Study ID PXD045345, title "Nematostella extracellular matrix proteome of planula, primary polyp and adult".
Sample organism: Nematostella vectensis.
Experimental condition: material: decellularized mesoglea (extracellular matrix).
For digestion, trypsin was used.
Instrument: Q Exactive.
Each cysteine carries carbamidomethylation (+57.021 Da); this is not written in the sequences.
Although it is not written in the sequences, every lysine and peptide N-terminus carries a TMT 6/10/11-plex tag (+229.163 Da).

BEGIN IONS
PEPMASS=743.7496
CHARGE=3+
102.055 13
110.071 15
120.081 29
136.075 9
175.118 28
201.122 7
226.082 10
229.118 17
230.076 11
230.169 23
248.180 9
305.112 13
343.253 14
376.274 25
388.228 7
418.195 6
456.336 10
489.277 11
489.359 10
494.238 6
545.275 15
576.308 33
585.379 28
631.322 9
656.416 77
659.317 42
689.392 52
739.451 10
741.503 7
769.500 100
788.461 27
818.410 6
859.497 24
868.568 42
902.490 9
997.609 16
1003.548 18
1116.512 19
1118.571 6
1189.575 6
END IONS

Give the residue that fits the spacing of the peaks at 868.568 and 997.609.
The two peaks differ by 129.041; this matches glutamate (E), residue mass 129.043.

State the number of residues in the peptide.
Number of residues: 19.

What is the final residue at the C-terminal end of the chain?
Residue: arginine (R).

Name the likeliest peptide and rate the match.
IIEAIVENDGSAVISTNVR - confident

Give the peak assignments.
y1+: 175.118
y3+: 388.228
y4+: 489.277
y5+: 576.308
y6+: 689.392
y7+: 788.461
y8+: 859.497
y10+: 1003.548
y11+: 1118.571
b1+: 343.253
b2+: 456.336
b3+: 585.379
b4+: 656.416
b5+: 769.500
b6+: 868.568
b7+: 997.609
a5+: 741.503
internal IS: 201.122
internal VE: 229.118
internal ND: 230.076
imm. E: 102.055
cleaved tag: 230.169

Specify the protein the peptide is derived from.
Cadherin 1 (A0A4Y6A8A5), residues 4009 to 4027; number of other genes with the same peptide: 1.

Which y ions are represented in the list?
y1, y3, y4, y5, y6, y7, y8, y10 and y11.

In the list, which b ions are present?
b1, b2, b3, b4, b5, b6 and b7.